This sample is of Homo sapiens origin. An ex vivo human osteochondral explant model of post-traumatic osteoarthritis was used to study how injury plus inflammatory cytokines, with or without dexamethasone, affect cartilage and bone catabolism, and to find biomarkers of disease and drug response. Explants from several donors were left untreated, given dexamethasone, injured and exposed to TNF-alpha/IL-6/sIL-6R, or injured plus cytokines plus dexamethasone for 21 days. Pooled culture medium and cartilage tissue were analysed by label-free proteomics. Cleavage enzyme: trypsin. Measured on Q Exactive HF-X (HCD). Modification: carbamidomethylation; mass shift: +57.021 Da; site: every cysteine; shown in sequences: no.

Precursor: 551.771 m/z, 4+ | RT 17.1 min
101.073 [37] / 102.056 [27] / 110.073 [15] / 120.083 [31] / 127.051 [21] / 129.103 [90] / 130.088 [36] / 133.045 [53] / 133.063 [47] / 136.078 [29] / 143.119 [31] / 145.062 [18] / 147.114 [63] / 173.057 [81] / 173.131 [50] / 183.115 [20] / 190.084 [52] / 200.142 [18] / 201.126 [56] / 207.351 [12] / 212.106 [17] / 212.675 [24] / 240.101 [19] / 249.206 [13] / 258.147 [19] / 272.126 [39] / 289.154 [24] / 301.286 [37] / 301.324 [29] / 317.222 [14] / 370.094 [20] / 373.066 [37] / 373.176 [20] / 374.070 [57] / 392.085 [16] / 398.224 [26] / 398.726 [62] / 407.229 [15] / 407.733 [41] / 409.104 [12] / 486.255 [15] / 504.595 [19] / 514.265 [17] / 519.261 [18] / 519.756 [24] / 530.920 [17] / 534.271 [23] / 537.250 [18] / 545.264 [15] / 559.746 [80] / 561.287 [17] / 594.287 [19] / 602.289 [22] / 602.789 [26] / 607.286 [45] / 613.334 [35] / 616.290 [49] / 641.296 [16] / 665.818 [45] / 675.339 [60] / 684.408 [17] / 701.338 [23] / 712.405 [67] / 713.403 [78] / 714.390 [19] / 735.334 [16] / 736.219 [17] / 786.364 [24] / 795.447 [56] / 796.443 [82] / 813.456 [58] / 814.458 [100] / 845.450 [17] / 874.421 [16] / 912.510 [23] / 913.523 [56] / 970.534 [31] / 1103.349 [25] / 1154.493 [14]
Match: AKEEDSGHYTIVAQNEDAVK
How sure: 90%
Mods: none
Molecular formula: C93H146N26O36
Monoisotopic mass: 2203.0393 Da
Protein match: Platelet-derived growth factor receptor alpha (PDGFRA, P16234)
Position in protein: 384-403
Observed mass: 2203.055 Da
Order not fixed by the main ion series: A1-K2, E3-T10, E16-D17, A18-V19
Peak identities:
m/z 147.114: y1
m/z 317.222: y3
m/z 561.287: y5
m/z 675.339: y6
m/z 874.421: y8
m/z 200.142: b2
m/z 559.746: b10^2
m/z 616.290: b11^2
m/z 665.818: b12^2
m/z 701.338: b13^2
m/z 129.103: y1-H2O
m/z 130.088: y1-NH3
m/z 786.364: y7-NH3
m/z 183.115: b2-NH3
m/z 607.286: b11-H2O^2
m/z 101.073: Q immonium
m/z 102.056: E immonium
m/z 110.073: H immonium
m/z 136.078: Y immonium